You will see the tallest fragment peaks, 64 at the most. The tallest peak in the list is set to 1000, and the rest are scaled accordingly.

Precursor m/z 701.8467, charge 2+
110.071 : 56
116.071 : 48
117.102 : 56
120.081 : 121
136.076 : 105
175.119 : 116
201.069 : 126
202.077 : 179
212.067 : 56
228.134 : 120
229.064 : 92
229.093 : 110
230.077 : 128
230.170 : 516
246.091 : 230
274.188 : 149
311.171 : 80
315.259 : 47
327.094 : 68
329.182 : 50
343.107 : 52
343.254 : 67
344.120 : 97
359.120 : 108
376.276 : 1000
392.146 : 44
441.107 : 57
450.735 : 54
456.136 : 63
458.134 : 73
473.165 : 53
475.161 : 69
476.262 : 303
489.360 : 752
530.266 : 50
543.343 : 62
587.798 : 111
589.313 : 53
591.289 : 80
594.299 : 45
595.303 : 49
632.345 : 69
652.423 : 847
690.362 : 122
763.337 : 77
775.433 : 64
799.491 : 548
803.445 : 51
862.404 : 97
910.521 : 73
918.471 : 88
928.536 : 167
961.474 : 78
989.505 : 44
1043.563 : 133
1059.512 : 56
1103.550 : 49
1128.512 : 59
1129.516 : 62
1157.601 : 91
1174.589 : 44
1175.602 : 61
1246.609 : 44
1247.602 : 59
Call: MNNDEFYIK(+229.16) (99%)
Mods: a TMT 6/10/11-plex tag on K9
Bonds covered: 7 of 8
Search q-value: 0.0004
Residues whose order the peaks leave open: M1-N2
Fragment annotation:
110.071 : 56 = ?
116.071 : 48 = ?
117.102 : 56 = ?
120.081 : 121 = Imm-F
136.076 : 105 = Imm-Y
175.119 : 116 = ?
201.069 : 126 = ?
202.077 : 179 = ?
212.067 : 56 = ?
228.134 : 120 = ?
229.064 : 92 = b2-NH3
229.093 : 110 = internal-NN
230.077 : 128 = internal-ND
230.170 : 516 = intact tag
246.091 : 230 = b2
274.188 : 149 = ?
311.171 : 80 = ?
315.259 : 47 = ?
327.094 : 68 = ?
329.182 : 50 = ?
343.107 : 52 = b3-NH3
343.254 : 67 = ?
344.120 : 97 = internal-NND
359.120 : 108 = internal-NDE
376.276 : 1000 = y1
392.146 : 44 = internal-DEF
441.107 : 57 = ?
450.735 : 54 = ?
456.136 : 63 = ?
458.134 : 73 = b4-NH3
473.165 : 53 = internal-NNDE
475.161 : 69 = b4
476.262 : 303 = ?
489.360 : 752 = y2
530.266 : 50 = ?
543.343 : 62 = ?
587.798 : 111 = ?
589.313 : 53 = ?
591.289 : 80 = ?
594.299 : 45 = ?
595.303 : 49 = ?
632.345 : 69 = ?
652.423 : 847 = y3
690.362 : 122 = ?
763.337 : 77 = ?
775.433 : 64 = ?
799.491 : 548 = y4
803.445 : 51 = ?
862.404 : 97 = ?
910.521 : 73 = y5-H2O
918.471 : 88 = ?
928.536 : 167 = y5
961.474 : 78 = ?
989.505 : 44 = ?
1043.563 : 133 = y6
1059.512 : 56 = ?
1103.550 : 49 = ?
1128.512 : 59 = ?
1129.516 : 62 = ?
1157.601 : 91 = y7
1174.589 : 44 = ?
1175.602 : 61 = ?
1246.609 : 44 = ?
1247.602 : 59 = ?

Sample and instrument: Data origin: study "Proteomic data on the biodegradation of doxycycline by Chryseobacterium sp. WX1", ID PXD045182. The biological source of the sample is Chryseobacterium sp. P567. The sample: strain: WX1; material: cells; time: 24 h; medium: doxycycline degradation medium. Protease used: trypsin. Spectra from Orbitrap Exploris 480, fragmentation method HCD.